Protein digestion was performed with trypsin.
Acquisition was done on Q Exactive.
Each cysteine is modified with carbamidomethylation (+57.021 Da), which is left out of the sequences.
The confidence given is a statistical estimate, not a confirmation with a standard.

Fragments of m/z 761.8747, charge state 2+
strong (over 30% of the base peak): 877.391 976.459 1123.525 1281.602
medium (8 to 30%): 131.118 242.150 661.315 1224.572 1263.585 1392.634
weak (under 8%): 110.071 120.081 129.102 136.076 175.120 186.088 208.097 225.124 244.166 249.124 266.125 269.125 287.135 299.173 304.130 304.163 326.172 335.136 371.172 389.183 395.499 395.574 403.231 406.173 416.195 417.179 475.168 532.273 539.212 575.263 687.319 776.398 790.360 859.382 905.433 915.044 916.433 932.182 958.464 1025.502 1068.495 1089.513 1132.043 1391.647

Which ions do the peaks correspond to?
175.120 -> y1 +R, 304.163 -> y2 +E, 403.231 -> y3 +V, 532.273 -> y4 +E, 661.315 -> y5 +E, 790.360 -> y6 +E, 877.391 -> y7 +S, 976.459 -> y8 +V, 1123.525 -> y9 +F, 1224.572 -> y10 +T, 1281.602 -> y11 +G, 242.150 -> b2 +IQ, 299.173 -> b3 +G, 287.135 -> y2-NH3, 859.382 -> y7-H2O, 1263.585 -> y11-H2O, 1391.647 -> y12-H2O, 1392.634 -> y12-NH3, 225.124 -> b2-NH3, 186.088 -> int QG, 249.124 -> int TF, 475.168 -> int SEEE, 120.081 -> F immonium

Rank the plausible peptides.
IQGTFVSEEEVER
How sure: almost certain